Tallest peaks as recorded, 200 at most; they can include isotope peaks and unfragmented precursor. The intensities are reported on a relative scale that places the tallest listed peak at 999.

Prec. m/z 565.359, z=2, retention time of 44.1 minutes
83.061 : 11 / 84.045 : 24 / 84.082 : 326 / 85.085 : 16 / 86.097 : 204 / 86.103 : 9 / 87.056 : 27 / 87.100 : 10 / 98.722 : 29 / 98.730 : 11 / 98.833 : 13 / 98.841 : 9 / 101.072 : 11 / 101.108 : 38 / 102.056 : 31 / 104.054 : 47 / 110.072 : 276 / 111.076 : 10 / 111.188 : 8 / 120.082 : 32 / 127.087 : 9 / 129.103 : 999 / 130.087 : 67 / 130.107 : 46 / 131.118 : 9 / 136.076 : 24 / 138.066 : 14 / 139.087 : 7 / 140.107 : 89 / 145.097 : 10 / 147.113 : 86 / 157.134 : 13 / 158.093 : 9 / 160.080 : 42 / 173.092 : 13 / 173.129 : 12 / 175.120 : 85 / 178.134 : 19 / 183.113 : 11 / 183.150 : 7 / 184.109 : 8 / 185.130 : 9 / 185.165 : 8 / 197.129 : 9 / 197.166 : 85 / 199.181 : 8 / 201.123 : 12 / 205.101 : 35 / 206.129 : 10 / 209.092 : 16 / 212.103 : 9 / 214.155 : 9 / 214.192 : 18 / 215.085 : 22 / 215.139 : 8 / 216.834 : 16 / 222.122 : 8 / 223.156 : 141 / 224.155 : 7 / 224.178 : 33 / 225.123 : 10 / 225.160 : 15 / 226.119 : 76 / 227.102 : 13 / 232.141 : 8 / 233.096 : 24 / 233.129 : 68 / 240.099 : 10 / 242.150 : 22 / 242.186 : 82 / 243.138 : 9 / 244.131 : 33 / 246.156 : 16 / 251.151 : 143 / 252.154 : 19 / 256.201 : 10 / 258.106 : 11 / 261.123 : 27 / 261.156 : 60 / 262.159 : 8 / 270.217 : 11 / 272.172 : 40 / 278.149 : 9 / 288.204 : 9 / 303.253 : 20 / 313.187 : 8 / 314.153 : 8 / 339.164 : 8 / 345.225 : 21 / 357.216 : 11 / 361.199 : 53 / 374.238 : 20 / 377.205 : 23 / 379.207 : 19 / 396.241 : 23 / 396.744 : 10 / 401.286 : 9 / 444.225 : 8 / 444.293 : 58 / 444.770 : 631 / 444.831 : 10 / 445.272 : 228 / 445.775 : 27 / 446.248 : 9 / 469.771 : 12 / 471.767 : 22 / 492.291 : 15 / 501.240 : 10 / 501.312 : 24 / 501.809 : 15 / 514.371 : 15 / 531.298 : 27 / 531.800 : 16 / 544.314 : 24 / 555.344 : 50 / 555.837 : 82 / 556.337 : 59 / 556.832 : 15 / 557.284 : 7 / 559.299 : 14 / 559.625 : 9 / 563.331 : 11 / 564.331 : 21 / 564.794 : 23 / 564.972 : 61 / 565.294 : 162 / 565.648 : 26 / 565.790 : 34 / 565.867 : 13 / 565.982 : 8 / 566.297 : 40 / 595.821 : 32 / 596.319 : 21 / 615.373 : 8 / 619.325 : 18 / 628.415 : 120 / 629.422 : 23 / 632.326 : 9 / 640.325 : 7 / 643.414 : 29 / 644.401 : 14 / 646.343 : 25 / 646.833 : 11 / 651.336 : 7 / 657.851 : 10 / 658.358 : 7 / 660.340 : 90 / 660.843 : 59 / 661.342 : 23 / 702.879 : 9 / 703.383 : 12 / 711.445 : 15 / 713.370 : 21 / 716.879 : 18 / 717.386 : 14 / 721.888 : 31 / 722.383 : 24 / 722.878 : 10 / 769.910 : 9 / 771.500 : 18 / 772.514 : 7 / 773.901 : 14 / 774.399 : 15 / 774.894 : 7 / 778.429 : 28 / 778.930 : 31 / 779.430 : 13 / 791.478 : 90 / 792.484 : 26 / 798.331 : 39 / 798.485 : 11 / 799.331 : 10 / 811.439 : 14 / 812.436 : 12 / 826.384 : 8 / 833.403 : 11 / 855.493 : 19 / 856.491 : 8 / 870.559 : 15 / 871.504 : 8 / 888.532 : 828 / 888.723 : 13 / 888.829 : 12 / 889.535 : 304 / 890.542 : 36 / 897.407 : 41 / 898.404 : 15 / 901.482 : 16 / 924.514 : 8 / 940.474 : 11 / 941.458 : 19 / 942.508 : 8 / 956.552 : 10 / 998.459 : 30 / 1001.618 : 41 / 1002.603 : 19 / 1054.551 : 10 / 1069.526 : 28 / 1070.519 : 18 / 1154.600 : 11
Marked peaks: 175.120 y1, 246.156 y2, 345.225 y3, 444.293 y4, 628.415 y5, 791.478 y6, 396.241 y6++, 888.532 y7, 444.770 y7++, 1001.618 y8, 501.312 y8++, 242.186 b2, 158.093 y1-NH3, 871.504 y7-NH3, 224.178 b2-H2O, 225.160 b2-NH3, 101.108 a1, 214.192 a2, 544.314 internal-PYK[+56.0262]V, 84.082 imm. K-NH3, 86.097 imm. L/I, 136.076 imm. Y, 85.085 imm. K-NH3 iso1, 87.100 imm. L/I iso1, 396.744 y6++ iso1, 445.272 y7++ iso1, 445.775 y7++ iso2, 501.809 y8++ iso1, 629.422 y5 iso1, 792.484 y6 iso1, 889.535 y7 iso1, 890.542 y7 iso2
Proposed sequence: KIPYK[+56.0262]VVAR
Conf.: 90%
Alternatives: none
Molecular formula: C54H92N14O12; Taxon: Homo sapiens; Measured neutral mass: 1128.703 Da

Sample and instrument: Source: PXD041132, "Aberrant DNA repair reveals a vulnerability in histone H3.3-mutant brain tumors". This sample is of Homo sapiens origin. Recorded for this sample: strain: U2OS; material: cells (histone gel bands from total extract). Digestion enzyme: trypsin. Spectra from Q Exactive HF, fragmentation method HCD.